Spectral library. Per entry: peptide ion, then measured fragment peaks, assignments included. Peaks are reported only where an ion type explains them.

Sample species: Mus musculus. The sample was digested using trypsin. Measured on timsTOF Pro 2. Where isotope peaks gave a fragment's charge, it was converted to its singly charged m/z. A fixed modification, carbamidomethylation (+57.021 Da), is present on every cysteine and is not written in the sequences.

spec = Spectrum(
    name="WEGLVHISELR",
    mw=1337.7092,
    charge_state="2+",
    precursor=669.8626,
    MZ=[288.20,486.23,504.28,585.31,617.36,661.34,754.42,836.45,853.48,1023.59,1152.63,1338.71],
    ab=[1,3,5,3,3,5,8,2,5,11,6,100],
    ion=["y2","b4","y4","b5","y5","p-NH3 2+","y6","y7-NH3","y7","y9","y10","p"]
)
Assignment confidence: 99%